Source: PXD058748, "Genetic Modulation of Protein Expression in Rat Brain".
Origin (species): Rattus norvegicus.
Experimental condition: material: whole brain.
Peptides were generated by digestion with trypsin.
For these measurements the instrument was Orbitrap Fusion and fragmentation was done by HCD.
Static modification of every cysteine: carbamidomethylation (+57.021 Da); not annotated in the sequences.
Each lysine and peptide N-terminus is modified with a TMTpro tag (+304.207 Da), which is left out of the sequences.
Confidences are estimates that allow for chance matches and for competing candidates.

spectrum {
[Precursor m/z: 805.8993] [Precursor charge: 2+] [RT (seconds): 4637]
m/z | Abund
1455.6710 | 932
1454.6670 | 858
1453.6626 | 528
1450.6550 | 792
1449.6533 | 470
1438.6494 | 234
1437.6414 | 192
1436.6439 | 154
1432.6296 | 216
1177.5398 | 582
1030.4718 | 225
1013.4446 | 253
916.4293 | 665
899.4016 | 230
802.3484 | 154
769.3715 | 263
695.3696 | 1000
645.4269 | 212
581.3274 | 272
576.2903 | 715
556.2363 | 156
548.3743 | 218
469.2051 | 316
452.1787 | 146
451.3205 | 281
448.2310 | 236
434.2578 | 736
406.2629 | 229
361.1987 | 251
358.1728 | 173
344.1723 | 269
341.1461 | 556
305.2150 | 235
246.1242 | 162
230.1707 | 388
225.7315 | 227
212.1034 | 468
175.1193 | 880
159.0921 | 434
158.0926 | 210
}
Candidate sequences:
#1 EFNPNEQSWR (confident, 99%)
Mods: only the fixed ones | Molecular formula: C65[13C]7H104N18[15N]2O22 | Calculated mass: 1609.7810 Da | Precursor error: +1.9 ppm | Cleavages seen: 7 of 9 | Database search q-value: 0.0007 | From protein: DnaJ (Hsp40) homolog, subfamily A, member 4 (Dnaja4, Q4QR73) | Position in protein: 524-533 | Species: Rattus norvegicus | Neutral mass: 1609.784 Da
Peak identities:
695.3696,b3
175.1193,y1
434.2578,b1
576.2903,y4
916.4293,y7
1177.5398,y9
341.1461,PNE internal
212.1034,NP internal
159.0921,immonium W
469.2051,PNEQ internal
581.3274,b2
344.1723,y2-NH3
1013.4446,y8-NH3
361.1987,y2
448.2310,y3
305.2150,cleaved tag
899.4016,y7-NH3
406.2629,a1
1030.4718,y8
158.0926,y1-NH3
556.2363,PNEQS internal
802.3484,y6-NH3